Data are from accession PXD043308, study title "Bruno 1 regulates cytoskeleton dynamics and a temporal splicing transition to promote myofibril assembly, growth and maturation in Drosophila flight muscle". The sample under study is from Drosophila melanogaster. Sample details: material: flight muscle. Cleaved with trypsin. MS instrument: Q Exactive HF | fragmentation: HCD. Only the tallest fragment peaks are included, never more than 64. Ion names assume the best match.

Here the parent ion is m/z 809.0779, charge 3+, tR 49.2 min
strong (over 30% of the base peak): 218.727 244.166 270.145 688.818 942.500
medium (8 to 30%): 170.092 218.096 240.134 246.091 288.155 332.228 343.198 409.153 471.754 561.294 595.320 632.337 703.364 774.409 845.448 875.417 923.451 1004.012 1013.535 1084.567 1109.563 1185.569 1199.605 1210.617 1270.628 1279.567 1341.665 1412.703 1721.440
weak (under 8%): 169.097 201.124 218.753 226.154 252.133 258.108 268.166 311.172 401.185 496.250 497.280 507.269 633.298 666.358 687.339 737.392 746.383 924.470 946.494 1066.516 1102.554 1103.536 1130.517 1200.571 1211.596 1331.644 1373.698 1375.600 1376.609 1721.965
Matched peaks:
- 332.228: y_2 +K(+57.02)K
- 561.294: y_5 +GGD
- 632.337: y_6 +A
- 703.364: y_7 +A
- 774.409: y_8 +A
- 845.448: y_9 +A
- 942.500: y_10 +P
- 471.754: y_10(2+)
- 1013.535: y_11 +A
- 507.269: y_11(2+)
- 1199.605: y_13 +DA
- 1270.628: y_14 +A
- 1004.012: y_24(2+)
- 201.124: b_2 +LS
- 288.155: b_3 +S
- 1341.665: b_16
- 1412.703: b_17 +A
- 946.494: y_23-18(2+)
- 270.145: b_3-18
- 401.185: b_4-18
- 1066.516: b_13-18
- 169.097: int(AP)
- 240.134: int(AAP)
- 258.108: int(AAD)
- 311.172: int(PVGG)
Interpretation: LSSMPVGGGGAVAAADAAPAAAAGGDK(+57.02)K (prob. 0.70); other (prob. 0.30)